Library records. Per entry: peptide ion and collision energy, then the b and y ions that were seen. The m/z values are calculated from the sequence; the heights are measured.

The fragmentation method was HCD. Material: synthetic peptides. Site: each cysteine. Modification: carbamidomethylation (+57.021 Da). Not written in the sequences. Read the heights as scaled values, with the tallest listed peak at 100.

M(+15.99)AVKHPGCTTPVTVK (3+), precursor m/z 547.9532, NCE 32
147.113 -> 32 = y(1)
219.080 -> 14 = b(2)
246.181 -> 14 = y(2)
272.179 -> 7 = y(5) 2+
292.155 -> 1 = b(5) 2+
318.148 -> 18 = b(3)
340.681 -> 2 = b(6) 2+
347.229 -> 18 = y(3)
369.192 -> 7 = b(7) 2+
446.243 -> 7 = b(4)
449.207 -> 4 = b(8) 2+
453.242 -> 5 = y(8) 2+
530.279 -> 100 = y(10) 2+
543.350 -> 41 = y(5)
550.255 -> 13 = b(10) 2+
583.302 -> 13 = b(5)
598.808 -> 16 = y(11) 2+
644.398 -> 13 = y(6)
648.315 -> 11 = b(12) 2+
662.856 -> 14 = y(12) 2+
698.839 -> 5 = b(13) 2+
712.390 -> 27 = y(13) 2+
745.445 -> 18 = y(7)
747.909 -> 15 = y(14) 2+
905.476 -> 18 = y(8)
962.498 -> 30 = y(9)
1059.550 -> 34 = y(10)
1099.502 -> 5 = b(10)

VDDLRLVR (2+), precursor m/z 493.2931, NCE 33
175.119 -> 18 = y(1)
215.103 -> 4 = b(2)
272.190 -> 2 = y(4) 2+
274.187 -> 2 = y(2)
300.161 -> 1 = b(5) 2+
328.732 -> 100 = y(5) 2+
330.130 -> 4 = b(3)
386.245 -> 44 = y(6) 2+
387.271 -> 5 = y(3)
443.214 -> 1 = b(4)
443.759 -> 4 = y(7) 2+
543.373 -> 1 = y(4)
599.315 -> 3 = b(5)
656.457 -> 1 = y(5)
712.399 -> 3 = b(6)
771.484 -> 1 = y(6)
811.467 -> 5 = b(7)
886.510 -> 1 = y(7)

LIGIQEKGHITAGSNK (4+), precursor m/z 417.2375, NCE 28
147.113 -> 24 = y(1)
227.175 -> 18 = b(2)
405.209 -> 10 = y(4)
442.733 -> 12 = y(9) 2+
461.584 -> 9 = y(13) 3+
476.246 -> 23 = y(5)
480.592 -> 100 = y(14) 3+
506.780 -> 8 = y(10) 2+
518.286 -> 54 = y(15) 3+
571.302 -> 9 = y(11) 2+
577.294 -> 39 = y(6)
635.331 -> 23 = y(12) 2+
690.378 -> 10 = y(7)
720.384 -> 23 = y(14) 2+

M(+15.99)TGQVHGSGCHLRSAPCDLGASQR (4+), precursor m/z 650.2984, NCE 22
249.090 -> 12 = b(2)
390.210 -> 16 = y(3)
461.247 -> 11 = y(4)
502.235 -> 9 = y(9) 2+
518.268 -> 100 = y(5)
532.577 -> 8 = b(15) 3+
533.239 -> 8 = b(5)
618.271 -> 15 = b(17) 3+
631.352 -> 18 = y(6)
656.614 -> 67 = b(18) 3+
689.318 -> 16 = y(19) 3+
694.309 -> 58 = b(19) 3+
713.316 -> 31 = b(20) 3+
736.995 -> 11 = b(21) 3+
746.379 -> 12 = y(7)
784.034 -> 51 = y(22) 3+
817.717 -> 15 = y(23) 3+
964.944 -> 10 = y(18) 2+
984.417 -> 35 = b(18) 2+